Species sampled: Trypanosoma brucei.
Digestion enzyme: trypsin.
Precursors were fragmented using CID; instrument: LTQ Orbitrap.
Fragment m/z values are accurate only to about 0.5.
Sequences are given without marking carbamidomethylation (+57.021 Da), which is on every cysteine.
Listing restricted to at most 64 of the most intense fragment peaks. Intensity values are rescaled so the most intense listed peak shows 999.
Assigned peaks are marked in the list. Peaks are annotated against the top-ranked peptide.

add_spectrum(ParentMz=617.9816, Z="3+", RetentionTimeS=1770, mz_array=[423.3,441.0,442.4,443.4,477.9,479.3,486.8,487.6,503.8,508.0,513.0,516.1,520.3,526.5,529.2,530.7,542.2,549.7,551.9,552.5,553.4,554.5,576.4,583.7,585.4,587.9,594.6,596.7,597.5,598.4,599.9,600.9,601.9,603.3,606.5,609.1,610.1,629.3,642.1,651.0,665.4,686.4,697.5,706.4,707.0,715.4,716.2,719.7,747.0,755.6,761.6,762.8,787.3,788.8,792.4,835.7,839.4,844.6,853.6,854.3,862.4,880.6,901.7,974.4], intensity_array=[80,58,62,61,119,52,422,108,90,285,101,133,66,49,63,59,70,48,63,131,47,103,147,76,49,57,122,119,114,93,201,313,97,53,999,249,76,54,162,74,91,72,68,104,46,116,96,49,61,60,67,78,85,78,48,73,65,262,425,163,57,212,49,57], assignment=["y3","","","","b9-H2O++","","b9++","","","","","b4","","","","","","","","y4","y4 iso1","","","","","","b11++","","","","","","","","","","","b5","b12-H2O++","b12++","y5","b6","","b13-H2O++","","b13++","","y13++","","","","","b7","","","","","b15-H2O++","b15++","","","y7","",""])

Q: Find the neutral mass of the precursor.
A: By the relation M = (m/z − 1.00728) × 3, M is 1850.923 Da.

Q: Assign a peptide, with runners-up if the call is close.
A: HNYTLGTNASQLELYK - 0.99

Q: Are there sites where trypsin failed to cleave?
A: No missed sites.

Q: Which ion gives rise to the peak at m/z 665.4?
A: The ion y5 accounts for m/z 665.4: the last 5 residues (LELYK), charge 1+.

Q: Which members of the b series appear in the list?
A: b4, b5, b6, b7, b9, b11, b12, b13 and b15.